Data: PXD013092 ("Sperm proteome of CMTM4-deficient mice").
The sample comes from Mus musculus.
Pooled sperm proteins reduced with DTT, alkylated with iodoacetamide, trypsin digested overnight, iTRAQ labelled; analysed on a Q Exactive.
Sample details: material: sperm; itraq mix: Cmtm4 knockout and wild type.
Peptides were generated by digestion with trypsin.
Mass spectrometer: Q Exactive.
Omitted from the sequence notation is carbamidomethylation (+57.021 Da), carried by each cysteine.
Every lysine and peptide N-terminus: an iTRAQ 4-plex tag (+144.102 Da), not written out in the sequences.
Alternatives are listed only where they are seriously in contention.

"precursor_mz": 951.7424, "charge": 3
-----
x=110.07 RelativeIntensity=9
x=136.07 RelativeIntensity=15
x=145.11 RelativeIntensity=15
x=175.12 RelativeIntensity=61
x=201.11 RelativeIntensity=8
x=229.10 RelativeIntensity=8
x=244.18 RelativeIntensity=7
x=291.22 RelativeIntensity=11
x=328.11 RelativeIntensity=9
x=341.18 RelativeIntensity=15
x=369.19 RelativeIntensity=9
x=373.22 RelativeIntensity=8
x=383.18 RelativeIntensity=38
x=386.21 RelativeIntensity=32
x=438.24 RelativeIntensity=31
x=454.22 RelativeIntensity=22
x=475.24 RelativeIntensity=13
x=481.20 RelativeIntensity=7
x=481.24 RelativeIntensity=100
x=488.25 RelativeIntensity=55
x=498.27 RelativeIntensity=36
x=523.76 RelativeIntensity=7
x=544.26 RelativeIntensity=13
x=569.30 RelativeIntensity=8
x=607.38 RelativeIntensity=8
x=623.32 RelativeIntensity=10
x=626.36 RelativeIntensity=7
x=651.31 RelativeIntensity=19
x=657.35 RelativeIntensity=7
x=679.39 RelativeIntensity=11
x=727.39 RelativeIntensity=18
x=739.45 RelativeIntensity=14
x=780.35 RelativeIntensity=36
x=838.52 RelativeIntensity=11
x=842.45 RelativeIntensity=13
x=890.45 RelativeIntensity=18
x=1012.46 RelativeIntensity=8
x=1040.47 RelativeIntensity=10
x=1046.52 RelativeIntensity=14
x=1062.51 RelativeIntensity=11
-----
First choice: VEDYEPYPDDGM(+15.99)GYGDYPMLPNR
Match confidence: 99%
Runners-up: none close
Modified residues: oxidation on M12 | Chemical formula: C123[13C]3H177N28[15N]O43S2 | Precursor mass error: -0.5 ppm | Bond coverage: 11 of 22 | Measured neutral mass: 2852.205 Da | Order taken from the database: P6-Y7, P8-Y14, G15-D16, P18-L20, P21-N22
Identified fragments:
  136.07 imm. Y
  145.11 intact tag
  175.12 y1
  244.18 b1
  328.11 int(PDD)
  369.19 y3-NH3
  373.22 b2
  386.21 y3
  488.25 b3
  623.32 a4
  651.31 b4
  727.39 y6
  780.35 b5
  890.45 y7
  1040.47 b7
  1062.51 y9